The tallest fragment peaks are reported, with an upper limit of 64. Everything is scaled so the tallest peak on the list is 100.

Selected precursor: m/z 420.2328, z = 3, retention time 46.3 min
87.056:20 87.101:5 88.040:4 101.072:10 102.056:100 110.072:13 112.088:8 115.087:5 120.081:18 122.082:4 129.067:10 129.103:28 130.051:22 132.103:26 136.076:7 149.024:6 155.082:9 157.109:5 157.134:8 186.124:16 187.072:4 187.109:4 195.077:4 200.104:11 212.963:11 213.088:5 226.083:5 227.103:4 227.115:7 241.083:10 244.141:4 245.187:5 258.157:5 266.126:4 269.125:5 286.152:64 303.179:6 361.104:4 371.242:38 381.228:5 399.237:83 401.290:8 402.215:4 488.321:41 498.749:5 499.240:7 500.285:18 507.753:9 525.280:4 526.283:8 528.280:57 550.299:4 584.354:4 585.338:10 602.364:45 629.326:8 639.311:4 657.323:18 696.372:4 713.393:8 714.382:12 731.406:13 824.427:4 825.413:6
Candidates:
#1 REIEENSRLL | 0.99
PTMs: none
Elemental formula: C52H91N17O19
Precursor mass error: +7.0 ppm
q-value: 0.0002
Protein: Pyridoxal-dependent decarboxylase domain-containing protein 1 (PDXDC1, Q6P996)
Precursor neutral mass: 1257.677 Da
Order not shown by the fragments: R1-E2
Matched peaks: 132.103 y1 | 245.187 y2 | 401.290 y3 | 488.321 y4 | 602.364 y5 | 731.406 y6 | 286.152 b2 | 399.237 b3 | 528.280 b4 | 657.323 b5 | 507.753 b8++ | 584.354 y5-H2O | 585.338 y5-NH3 | 713.393 y6-H2O | 714.382 y6-NH3 | 269.125 b2-NH3 | 381.228 b3-H2O | 639.311 b5-H2O | 498.749 b8-H2O++ | 499.240 b8-NH3++ | 258.157 a2 | 371.242 a3 | 500.285 a4 | 629.326 a5 | 244.141 int. SR | 87.056 imm N | 102.056 imm E | 112.088 imm R-NH3

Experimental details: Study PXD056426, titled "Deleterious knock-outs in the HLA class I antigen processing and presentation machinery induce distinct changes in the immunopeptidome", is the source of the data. Taxon: Homo sapiens. Recorded for this sample: strain: HAP1; material: cultured cells; extract: HLA class I immunopeptides (W6/32 immunoprecipitation). There was no protease digestion in this experiment. Recorded with HCD fragmentation (instrument: Q Exactive HF).